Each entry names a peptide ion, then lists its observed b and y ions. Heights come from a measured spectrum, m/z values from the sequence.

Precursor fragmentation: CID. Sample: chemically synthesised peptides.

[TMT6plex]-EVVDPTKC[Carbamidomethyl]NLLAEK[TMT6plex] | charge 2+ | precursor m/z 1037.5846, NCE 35
359.213 11 b(1)
376.276 63 y(1)
458.281 4 b(2)
505.318 43 y(2)
557.350 2 b(3)
602.850 1 y(8)^2
653.374 1 y(9)^2
672.377 4 b(4)
689.440 100 y(4)
701.900 2 y(10)^2
749.910 2 b(11)^2
759.413 3 y(11)^2
785.429 5 b(12)^2
802.524 83 y(5)
808.948 1 y(12)^2
849.950 5 b(13)^2
858.482 4 y(13)^2
870.477 2 b(6)
916.567 59 y(6)
998.572 6 b(7)
1076.597 1 y(7)
1158.603 32 b(8)
1204.692 1 y(8)
1272.646 85 b(9)
1385.730 58 b(10)
1569.851 31 b(12)
1698.893 40 b(13)
1715.956 5 y(13)

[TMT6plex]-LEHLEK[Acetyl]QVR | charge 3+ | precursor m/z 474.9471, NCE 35
175.119 12 y(1)
274.187 9 y(2)
286.679 3 y(4)^2
305.182 93 b(3)^2
343.254 16 b(1)
351.201 3 y(5)^2
361.724 23 b(4)^2
402.246 20 y(3)
407.743 49 y(6)^2
426.245 27 b(5)^2
472.297 2 b(2)
511.298 24 b(6)^2
572.352 60 y(4)
575.327 29 b(7)^2
609.356 100 b(3)
701.394 81 y(5)
722.440 4 b(4)
814.478 25 y(6)
851.482 3 b(5)

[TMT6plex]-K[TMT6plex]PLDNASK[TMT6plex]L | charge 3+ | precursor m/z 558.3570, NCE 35
294.218 7 b(1)^2
399.286 5 b(3)^2
456.800 100 b(4)^2
489.360 4 y(2)
513.821 7 b(5)^2
543.821 6 y(8)^2
576.392 7 y(3)
587.428 9 b(1)
592.856 2 b(7)^2
647.429 4 y(4)
684.481 2 b(2)
761.472 34 y(5)
876.499 3 y(6)
912.592 1 b(4)
1086.636 7 y(8)

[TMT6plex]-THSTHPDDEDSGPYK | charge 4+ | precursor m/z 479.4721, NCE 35
147.113 2 y(1)
204.118 2 y(3)^2
232.629 3 y(4)^2
234.642 7 b(2)^2
276.145 6 y(5)^2
278.158 2 b(3)^2
297.494 2 b(6)^3
310.176 5 y(2)
328.682 7 b(4)^2
331.218 4 b(1)
333.658 4 y(6)^2
335.837 24 b(7)^3
397.211 43 b(5)^2
398.180 8 y(7)^2
407.229 25 y(3)
417.193 24 b(9)^3
420.511 7 y(11)^3
445.738 14 b(6)^2
454.193 19 y(12)^3
455.693 49 y(8)^2
464.250 81 y(4)
468.277 63 b(2)
483.204 2 y(13)^3
484.546 6 b(11)^3
503.251 8 b(7)^2
513.207 8 y(9)^2
535.904 13 b(13)^3
551.282 44 y(5)
555.309 10 b(3)
560.765 25 b(8)^2
561.733 100 y(10)^2
590.259 10 b(14)^3
625.286 38 b(9)^2
630.262 8 y(11)^2
656.357 6 b(4)
666.309 15 y(6)
682.799 15 b(10)^2
724.302 9 y(13)^2
726.315 4 b(11)^2
754.826 7 b(12)^2
793.415 2 b(5)
795.352 4 y(7)
803.353 2 b(13)^2
910.379 6 y(8)
1025.406 1 y(9)

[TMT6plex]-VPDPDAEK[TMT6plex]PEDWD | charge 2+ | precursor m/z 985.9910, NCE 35
329.239 21 b(1)
426.291 1 b(2)
541.318 83 b(3)
655.871 11 b(8)^2
661.246 7 y(5)
715.836 10 y(10)^2
753.398 27 b(5)
768.919 9 b(10)^2
773.349 1 y(11)^2
821.875 18 y(12)^2
824.435 3 b(6)
826.433 100 b(11)^2
919.472 15 b(12)^2
953.478 23 b(7)
1018.504 11 y(6)
1147.547 3 y(7)
1218.584 35 y(8)
1310.736 6 b(8)
1430.664 72 y(10)
1642.743 32 y(12)

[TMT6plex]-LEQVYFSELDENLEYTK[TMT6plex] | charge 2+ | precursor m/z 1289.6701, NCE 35
376.276 9 y(1)
472.297 28 b(2)
477.323 19 y(2)
600.355 62 b(3)
640.387 45 y(3)
699.424 67 b(4)
769.429 26 y(4)
858.930 1 y(12)^2
862.487 78 b(5)
882.513 15 y(5)
996.556 32 y(6)
1009.556 67 b(6)
1096.588 24 b(7)
1125.599 100 y(7)
1225.630 47 b(8)
1240.626 48 y(8)
1338.714 22 b(9)
1353.710 42 y(9)
1453.741 93 b(10)
1482.753 25 y(10)
1569.785 60 y(11)
1582.784 25 b(11)
1696.827 15 b(12)
1716.853 49 y(12)
1809.911 13 b(13)
1879.916 50 y(13)
1938.953 25 b(14)
1978.985 15 y(14)

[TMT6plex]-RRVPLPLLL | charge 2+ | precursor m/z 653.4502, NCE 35
245.186 14 y(2)
369.750 12 b(4)^2
386.271 19 b(1)
426.292 48 b(5)^2
455.323 43 y(4)
460.818 5 y(8)^2
474.819 29 b(6)^2
531.361 95 b(7)^2
542.372 21 b(2)
587.903 100 b(8)^2
641.441 12 b(3)
665.460 12 y(6)
738.494 2 b(4)
764.528 21 y(7)
851.578 17 b(5)
920.629 40 y(8)
948.630 2 b(6)
1061.714 5 b(7)

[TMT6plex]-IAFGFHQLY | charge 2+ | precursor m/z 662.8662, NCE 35
343.254 2 b(1)
423.224 1 y(3)
451.758 13 b(6)^2
515.787 100 b(7)^2
560.283 3 y(4)
561.360 2 b(3)
572.329 62 b(8)^2
618.381 2 b(4)
765.450 12 b(5)
902.509 13 b(6)
1030.567 1 b(7)

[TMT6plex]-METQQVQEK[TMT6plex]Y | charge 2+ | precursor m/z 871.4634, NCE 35
361.211 11 b(1)
490.253 26 b(2)
539.339 31 y(2)
591.301 11 b(3)
668.382 18 y(3)
691.362 5 y(9)^2
719.360 19 b(4)
780.926 100 b(9)^2
796.440 33 y(4)
847.418 37 b(5)
895.509 24 y(5)
946.487 32 b(6)
1023.567 18 y(6)
1074.545 18 b(7)
1151.626 12 y(7)
1203.588 27 b(8)
1252.673 26 y(8)
1381.716 17 y(9)

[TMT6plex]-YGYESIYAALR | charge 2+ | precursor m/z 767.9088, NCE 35
288.203 4 y(2)
359.240 7 y(3)
393.234 33 b(1)
397.232 1 y(7)^2
430.277 11 y(4)
450.255 22 b(2)
543.285 5 y(9)^2
571.796 1 y(10)^2
593.341 22 y(5)
613.318 29 b(3)
706.425 15 y(6)
742.361 77 b(4)
793.457 82 y(7)
829.393 48 b(5)
922.499 39 y(8)
942.477 94 b(6)
1085.563 24 y(9)
1105.540 40 b(7)
1142.584 100 y(10)
1176.578 44 b(8)
1247.615 58 b(9)
1360.699 40 b(10)

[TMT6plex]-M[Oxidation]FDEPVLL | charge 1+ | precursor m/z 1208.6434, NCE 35
377.206 2 b(1)
524.274 3 b(2)
639.301 51 b(3)
768.344 73 b(4)
865.396 4 b(5)
964.465 51 b(6)
1077.549 100 b(7)

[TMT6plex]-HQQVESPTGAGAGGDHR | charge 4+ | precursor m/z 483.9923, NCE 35
156.593 4 y(2)^2
175.119 8 y(1)
181.087 1 y(5)^3
214.106 2 y(3)^2
242.617 6 y(4)^2
248.147 12 b(2)^2
271.128 19 y(5)^2
306.646 14 y(6)^2
312.178 71 y(2)
332.493 9 y(11)^3
335.157 36 y(7)^2
361.711 30 b(4)^2
367.229 23 b(1)
370.675 7 y(8)^2
399.186 12 y(9)^2
404.518 5 y(13)^3
426.232 27 b(5)^2
427.205 10 y(3)
449.710 6 y(10)^2
469.748 24 b(6)^2
495.288 13 b(2)
498.236 19 y(11)^2
518.275 5 b(7)^2
522.913 18 y(16)^3
541.248 100 y(5)
568.799 15 b(8)^2
597.309 58 b(9)^2
606.274 41 y(13)^2
612.285 13 y(6)
623.346 7 b(3)
632.828 27 b(10)^2
655.808 23 y(14)^2
661.339 57 b(11)^2
669.306 19 y(7)
696.857 8 b(12)^2
719.837 4 y(15)^2
722.415 3 b(4)
725.368 4 b(13)^2
753.879 2 b(14)^2
797.365 3 y(9)
811.392 5 b(15)^2
851.457 5 b(5)
938.489 4 b(6)

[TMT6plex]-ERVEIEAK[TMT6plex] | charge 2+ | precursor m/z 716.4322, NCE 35
359.213 11 b(1)
372.216 1 b(4)^2
376.276 35 y(1)
409.745 1 y(5)^2
428.758 1 b(5)^2
447.313 76 y(2)
459.279 3 y(6)^2
493.279 6 b(6)^2
515.314 21 b(2)
528.798 10 b(7)^2
537.329 100 y(7)^2
576.355 17 y(3)
614.382 12 b(3)
689.440 68 y(4)
743.425 50 b(4)
818.482 15 y(5)
856.509 9 b(5)
917.551 33 y(6)
985.552 63 b(6)
1056.589 21 b(7)
1073.652 6 y(7)